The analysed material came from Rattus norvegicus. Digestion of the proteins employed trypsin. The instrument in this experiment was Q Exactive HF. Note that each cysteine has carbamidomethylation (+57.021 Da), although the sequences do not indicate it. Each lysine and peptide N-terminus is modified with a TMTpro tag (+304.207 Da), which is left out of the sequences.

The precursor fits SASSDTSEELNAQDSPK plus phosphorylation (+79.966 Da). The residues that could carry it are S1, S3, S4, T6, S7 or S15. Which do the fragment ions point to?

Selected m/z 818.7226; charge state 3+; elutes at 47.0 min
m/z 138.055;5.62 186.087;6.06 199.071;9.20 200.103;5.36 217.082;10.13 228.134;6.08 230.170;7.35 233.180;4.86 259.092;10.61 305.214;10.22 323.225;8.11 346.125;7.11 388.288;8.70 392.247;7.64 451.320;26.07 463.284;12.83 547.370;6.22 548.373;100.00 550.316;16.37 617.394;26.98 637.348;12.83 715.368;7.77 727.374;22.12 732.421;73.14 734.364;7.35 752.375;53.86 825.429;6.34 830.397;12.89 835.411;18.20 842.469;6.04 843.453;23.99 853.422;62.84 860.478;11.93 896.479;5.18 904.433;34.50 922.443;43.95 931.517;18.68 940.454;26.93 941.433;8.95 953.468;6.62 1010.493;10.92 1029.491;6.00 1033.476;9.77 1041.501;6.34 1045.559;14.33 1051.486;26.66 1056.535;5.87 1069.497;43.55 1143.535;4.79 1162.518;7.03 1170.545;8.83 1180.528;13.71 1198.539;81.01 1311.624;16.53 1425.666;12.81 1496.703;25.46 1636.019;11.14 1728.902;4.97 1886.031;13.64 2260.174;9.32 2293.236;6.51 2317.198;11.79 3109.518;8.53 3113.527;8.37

The modified residue is S15: SASSDTSEELNAQDS[Phospho]PK. The assignment to S15 agrees with b7 at 940.454, b8 at 1069.497 and b9 at 1198.539, while the assignment to S7 does not. It is S15, and not T6, that fits b6 at 853.422, b8 at 1069.497 and b9 at 1198.539. Supporting ion data: b6 at 853.422, b8 at 1069.497 and b9 at 1198.539. Fit: S15, not S4.

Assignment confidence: firm
Fragment assignments: NA internal at 186.09 | DT-H2O internal at 199.07 | AQ internal at 200.10 | DT internal at 217.08 | LN internal at 228.13 | EE internal at 259.09 | cleaved tag at 305.21 | SEE internal at 346.13 | b1 at 392.25 | y1 at 451.32 | b2 at 463.28 | y2 at 548.37 | b3 at 550.32 | y3-H3PO4 at 617.39 | b4 at 637.35 | y3 at 715.37 | y4-H3PO4 at 732.42 | b5-H2O at 734.36 | b5 at 752.38 | a6 at 825.43 | y4 at 830.40 | b6-H2O at 835.41 | b6 at 853.42 | y5-H3PO4 at 860.48 | b7-H2O at 922.44 | y6-H3PO4 at 931.52 | b7 at 940.45 | y5-NH3 at 941.43 | y6 at 1029.49 | a8 at 1041.50 | y7-H3PO4 at 1045.56 | b8-H2O at 1051.49 | b8 at 1069.50 | y7 at 1143.54 | a9 at 1170.55 | b9-H2O at 1180.53 | b9 at 1198.54 | b10 at 1311.62 | b11 at 1425.67 | b12 at 1496.70